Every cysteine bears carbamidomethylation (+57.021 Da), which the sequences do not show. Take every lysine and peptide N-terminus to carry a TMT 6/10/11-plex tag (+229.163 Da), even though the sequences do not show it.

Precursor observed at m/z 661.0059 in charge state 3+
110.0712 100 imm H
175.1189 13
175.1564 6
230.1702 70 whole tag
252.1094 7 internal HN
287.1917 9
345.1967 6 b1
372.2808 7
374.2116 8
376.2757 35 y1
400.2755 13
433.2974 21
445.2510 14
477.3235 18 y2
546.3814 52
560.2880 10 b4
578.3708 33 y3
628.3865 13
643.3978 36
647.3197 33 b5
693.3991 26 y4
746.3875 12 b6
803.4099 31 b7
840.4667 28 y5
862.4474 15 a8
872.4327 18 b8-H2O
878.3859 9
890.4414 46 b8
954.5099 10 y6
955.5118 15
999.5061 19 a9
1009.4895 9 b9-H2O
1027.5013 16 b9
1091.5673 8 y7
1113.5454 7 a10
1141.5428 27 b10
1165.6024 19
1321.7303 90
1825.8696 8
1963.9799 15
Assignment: DGSASVGSHNFDTTK [firm]
Modifications: only the fixed ones
Formula: C78[13C]8H135N21[15N]2O30
Monoisotopic mass: 1979.9954 Da
Share of listed intensity explained: 63%
Source protein: Collagen alpha-1(VI) chain (COL6A1, P12109)
Position in protein: 835-849
Measured neutral mass: 1979.996 Da
Residues whose order the peaks leave open: G2-A4

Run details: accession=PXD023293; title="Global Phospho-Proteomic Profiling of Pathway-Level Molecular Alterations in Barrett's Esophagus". The sample analysed here came from Homo sapiens. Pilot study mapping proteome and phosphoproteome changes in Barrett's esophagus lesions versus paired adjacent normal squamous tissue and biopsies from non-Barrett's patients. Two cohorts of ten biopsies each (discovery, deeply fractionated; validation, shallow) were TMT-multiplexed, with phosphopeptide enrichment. Recorded for this sample: material: esophageal biopsy; multiplexed: Barrett's esophagus, paired adjacent normal and non-Barrett's control biopsies. enzyme=trypsin. Instrument = Q Exactive HF-X. Multiply charged fragments may be listed at their singly charged m/z, since the data were charge-deconvoluted.